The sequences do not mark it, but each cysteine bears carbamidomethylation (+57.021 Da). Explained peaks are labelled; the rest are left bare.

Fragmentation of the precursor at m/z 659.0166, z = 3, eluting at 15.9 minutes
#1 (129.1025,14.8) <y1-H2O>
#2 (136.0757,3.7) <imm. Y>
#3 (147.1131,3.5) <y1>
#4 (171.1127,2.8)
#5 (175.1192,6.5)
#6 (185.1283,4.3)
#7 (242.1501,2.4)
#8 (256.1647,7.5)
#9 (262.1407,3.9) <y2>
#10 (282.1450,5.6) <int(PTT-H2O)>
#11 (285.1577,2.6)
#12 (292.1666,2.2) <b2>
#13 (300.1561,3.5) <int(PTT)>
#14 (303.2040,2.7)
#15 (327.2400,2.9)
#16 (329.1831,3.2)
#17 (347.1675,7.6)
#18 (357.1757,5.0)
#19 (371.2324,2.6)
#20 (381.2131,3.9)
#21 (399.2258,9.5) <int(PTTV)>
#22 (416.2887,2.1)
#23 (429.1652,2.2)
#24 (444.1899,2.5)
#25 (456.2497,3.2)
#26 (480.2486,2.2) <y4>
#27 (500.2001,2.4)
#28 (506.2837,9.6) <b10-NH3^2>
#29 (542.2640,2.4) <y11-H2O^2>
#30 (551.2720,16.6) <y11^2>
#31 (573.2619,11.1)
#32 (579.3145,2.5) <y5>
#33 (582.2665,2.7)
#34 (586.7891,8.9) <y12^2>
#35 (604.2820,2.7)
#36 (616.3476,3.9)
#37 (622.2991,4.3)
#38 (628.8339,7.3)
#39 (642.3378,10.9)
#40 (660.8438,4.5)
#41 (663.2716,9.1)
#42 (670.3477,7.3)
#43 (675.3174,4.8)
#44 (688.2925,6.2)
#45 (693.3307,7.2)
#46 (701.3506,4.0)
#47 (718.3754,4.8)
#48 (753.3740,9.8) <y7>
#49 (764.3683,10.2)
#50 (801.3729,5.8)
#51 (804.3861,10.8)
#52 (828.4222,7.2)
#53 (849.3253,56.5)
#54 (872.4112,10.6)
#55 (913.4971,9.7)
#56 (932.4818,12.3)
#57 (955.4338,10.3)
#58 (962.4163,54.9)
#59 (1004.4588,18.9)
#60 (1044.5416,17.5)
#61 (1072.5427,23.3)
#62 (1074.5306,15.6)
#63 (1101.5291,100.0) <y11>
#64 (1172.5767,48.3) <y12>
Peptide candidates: {"YKPTTVIAPGGHSSVAFDK": 0.90}
Modified residues: none
Formula: C90H139N23O27
Matched intensity: 37%
From protein: SAC domain-containing protein (PPAR00522_LOCUS1288, A0A7S0URE1)
Residues: 273-291
Order not shown by the fragments: Y1-K2, P3-I7, P9-H12, A16-F17

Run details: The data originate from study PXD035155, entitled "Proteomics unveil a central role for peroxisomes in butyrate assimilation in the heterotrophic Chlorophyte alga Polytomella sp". In terms of species, the sample is from Polytomella sp. SAG 198.80. The sample: strain: SAG 198.80; material: cells; medium: HAP medium with acetate (1 gC/L); time: exponential growth phase. Cleavage enzyme: trypsin. Instrument = Q Exactive HF.